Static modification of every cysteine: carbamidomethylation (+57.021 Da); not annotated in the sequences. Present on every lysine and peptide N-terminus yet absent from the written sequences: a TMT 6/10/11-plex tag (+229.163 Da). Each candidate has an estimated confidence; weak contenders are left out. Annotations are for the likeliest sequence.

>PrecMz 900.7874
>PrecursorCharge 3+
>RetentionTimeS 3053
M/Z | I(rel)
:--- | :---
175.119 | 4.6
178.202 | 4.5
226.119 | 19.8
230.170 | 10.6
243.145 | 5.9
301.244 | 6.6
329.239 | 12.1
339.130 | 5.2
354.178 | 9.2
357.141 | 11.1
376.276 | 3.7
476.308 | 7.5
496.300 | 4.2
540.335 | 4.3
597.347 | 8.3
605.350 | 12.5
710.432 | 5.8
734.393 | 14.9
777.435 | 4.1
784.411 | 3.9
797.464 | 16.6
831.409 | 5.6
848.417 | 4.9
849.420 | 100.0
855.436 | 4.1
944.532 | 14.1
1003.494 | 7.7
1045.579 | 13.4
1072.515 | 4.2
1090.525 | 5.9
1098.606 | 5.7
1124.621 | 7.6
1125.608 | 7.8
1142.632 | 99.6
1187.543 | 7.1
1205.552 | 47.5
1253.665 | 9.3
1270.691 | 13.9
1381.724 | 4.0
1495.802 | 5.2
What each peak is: {"b5": 849.420, "y10": 1142.632, "b9": 1205.552, "internal PQ": 226.119, "y7": 797.464, "b4": 734.393, "y8": 944.532, "y11": 1270.691, "y9": 1045.579, "b3": 605.350, "b1": 329.239, "internal DPGS": 357.141, "cleaved tag": 230.170, "y11-NH3": 1253.665, "internal PQQ": 354.178, "y5": 597.347, "y10-NH3": 1125.608, "b7": 1003.494, "y10-H2O": 1124.621, "b2": 476.308, "b9-H2O": 1187.543, "a1": 301.244, "b8": 1090.525, "y6": 710.432, "b5-H2O": 831.409, "y13": 1495.802, "y1": 175.119, "y4": 496.300, "b8-H2O": 1072.515, "y12-NH3": 1381.724}
Match: VFEEDPGSDPQQPTFSLTAHLR (0.99)
Mods: only the fixed ones
Error: +0.4 ppm
Matched intensity: 91%
Cleavages seen: 17 of 21
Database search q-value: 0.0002
Measured neutral mass: 2699.340 Da

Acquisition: In terms of species, the sample is from Mus musculus. Recorded for this sample: run type: fraction series; material: liver; genotype: Hlcs floxed; time: 24 h fasted; tmt mix: eGFP-injected control and iCre-injected Hlcs liver knockout; fraction: 1. Proteolysis: trypsin. How were the spectra acquired? On Orbitrap Fusion Lumos, using HCD.